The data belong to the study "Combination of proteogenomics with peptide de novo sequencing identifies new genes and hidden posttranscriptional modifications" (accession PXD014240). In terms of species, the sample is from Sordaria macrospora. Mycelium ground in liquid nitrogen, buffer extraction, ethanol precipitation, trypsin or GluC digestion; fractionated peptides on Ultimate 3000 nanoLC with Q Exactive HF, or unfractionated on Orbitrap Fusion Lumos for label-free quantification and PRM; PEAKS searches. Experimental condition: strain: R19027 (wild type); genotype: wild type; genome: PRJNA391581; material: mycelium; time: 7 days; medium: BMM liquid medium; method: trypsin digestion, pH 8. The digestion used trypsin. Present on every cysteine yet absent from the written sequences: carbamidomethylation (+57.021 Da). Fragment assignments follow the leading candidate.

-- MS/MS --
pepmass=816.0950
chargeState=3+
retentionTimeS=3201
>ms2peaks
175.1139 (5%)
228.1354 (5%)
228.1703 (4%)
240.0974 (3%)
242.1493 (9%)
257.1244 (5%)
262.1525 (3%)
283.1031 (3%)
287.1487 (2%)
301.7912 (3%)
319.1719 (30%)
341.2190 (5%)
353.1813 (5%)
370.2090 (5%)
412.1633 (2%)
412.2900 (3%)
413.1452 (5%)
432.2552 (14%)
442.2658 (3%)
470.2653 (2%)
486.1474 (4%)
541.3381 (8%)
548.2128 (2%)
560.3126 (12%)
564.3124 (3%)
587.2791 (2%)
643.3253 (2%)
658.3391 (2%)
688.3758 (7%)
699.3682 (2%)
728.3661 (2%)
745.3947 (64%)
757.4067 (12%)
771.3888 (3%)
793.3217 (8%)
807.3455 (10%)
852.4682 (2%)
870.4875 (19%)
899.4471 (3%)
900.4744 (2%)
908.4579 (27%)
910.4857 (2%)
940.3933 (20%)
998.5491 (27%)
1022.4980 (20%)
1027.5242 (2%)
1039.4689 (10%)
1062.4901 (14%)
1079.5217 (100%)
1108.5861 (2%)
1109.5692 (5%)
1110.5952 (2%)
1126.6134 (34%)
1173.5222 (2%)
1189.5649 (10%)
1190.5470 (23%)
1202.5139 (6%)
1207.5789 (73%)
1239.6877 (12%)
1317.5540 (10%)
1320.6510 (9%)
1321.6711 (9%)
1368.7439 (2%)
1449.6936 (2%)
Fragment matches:
y2 +SR	262.1525
y3 +G	319.1719
y4 +I	432.2552
y5 +Q	560.3126
y6 +Q	688.3758
y7 +G	745.3947
y8 +Y	908.4579
y9 +N	1022.4980
y10 +G	1079.5217
y11 +Q	1207.5789
y12 +I	1320.6510
b2 +VK	228.1703
b4 +AL	412.2900
b5 +E	541.3381
b7 +SE	757.4067
b8 +L	870.4875
b9 +Q	998.5491
b10 +Q	1126.6134
b11 +I	1239.6877
y7-NH3	728.3661
y10-NH3	1062.4901
y11-H2O	1189.5649
y11-NH3	1190.5470
b10-H2O	1108.5861
internal LQ	242.1493
internal QQ	257.1244
internal LQQ	370.2090
internal KALE	442.2658
Putative peptide: VKALESELQQIQGNYGQQIGSR
Certainty: 99%
Precursor mass error: +0.8 ppm | Matched intensity: 78% | Bond coverage: 17 of 21 | Species: Sordaria macrospora | Neutral mass: 2445.263 Da | Residues the ladder does not order: V1-K2, A3-L4, S6-E7, S21-R22